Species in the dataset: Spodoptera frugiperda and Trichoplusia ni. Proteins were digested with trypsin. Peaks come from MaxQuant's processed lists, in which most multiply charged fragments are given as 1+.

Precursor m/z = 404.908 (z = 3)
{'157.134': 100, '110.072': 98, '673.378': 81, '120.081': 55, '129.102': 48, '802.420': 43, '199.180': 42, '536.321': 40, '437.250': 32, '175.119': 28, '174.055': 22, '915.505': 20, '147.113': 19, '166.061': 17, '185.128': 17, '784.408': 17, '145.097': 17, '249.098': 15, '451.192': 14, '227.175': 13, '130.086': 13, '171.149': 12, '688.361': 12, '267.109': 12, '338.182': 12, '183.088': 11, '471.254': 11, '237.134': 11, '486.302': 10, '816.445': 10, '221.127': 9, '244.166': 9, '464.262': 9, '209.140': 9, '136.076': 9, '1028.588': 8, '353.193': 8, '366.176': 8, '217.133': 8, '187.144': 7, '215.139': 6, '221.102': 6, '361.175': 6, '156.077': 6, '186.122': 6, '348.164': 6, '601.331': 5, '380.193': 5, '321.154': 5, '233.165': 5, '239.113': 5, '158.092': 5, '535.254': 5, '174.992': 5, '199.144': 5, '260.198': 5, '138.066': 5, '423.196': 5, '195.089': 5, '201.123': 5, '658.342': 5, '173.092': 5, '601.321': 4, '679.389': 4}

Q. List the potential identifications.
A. AILLEHVVYR
Estimated probability: 0.99

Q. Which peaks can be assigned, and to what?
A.
  110.072 imm(H)
  136.076 imm(Y)
  157.134 a2
  158.092 y1-17
  171.149 VV-28 internal
  175.119 y1
  185.128 b2
  199.144 VV internal
  199.180 IL-28 internal
  209.140 HV-28 internal
  227.175 IL internal
  237.134 HV internal
  239.113 EH-28 internal
  249.098 EH-18 internal
  267.109 EH internal
  321.154 y2-17
  338.182 y2
  348.164 EHV-18 internal
  366.176 EHV internal
  380.193 LEH internal
  437.250 y3
  536.321 y4
  673.378 y5
  784.408 y6-18
  802.420 y6
  915.505 y7
  1028.588 y8

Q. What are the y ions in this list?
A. y1, y2, y3, y4, y5, y6, y7 and y8.

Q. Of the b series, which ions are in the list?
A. b2.

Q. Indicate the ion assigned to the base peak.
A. The peak at m/z 157.134 is a2: the first 2 residues (AI), charge 1+, minus CO.